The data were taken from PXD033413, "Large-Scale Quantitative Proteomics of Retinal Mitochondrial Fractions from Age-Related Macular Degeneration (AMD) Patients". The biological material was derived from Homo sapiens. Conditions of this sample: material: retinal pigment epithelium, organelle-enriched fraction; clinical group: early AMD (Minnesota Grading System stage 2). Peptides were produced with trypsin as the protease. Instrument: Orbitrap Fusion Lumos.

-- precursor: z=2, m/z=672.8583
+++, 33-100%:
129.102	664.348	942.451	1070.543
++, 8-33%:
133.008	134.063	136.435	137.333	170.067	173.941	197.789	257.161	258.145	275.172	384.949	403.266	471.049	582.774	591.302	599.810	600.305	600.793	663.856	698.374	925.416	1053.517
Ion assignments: y3 at 275.172 | y4 at 403.266 | b5 at 600.305 | b8 at 942.451 | b9 at 1070.543 | b11++ at 599.810 | y1-H2O at 129.102 | y3-H2O at 257.161 | y3-NH3 at 258.145 | b8-NH3 at 925.416 | b9-NH3 at 1053.517 | b11-NH3++ at 591.302 | p-H2O++ at 663.856 | p-NH3++ at 664.348
Sequence: EQLQTVQDKAGK
Confidence: strong
Alternative assignments: nothing close
Modified residues: none
Formula: C56H97N17O21
Calculated mass: 1343.7045 Da
Error: -1.8 ppm
Matched intensity: 77%
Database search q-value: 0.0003
Species: Homo sapiens
Neutral mass: 1343.702 Da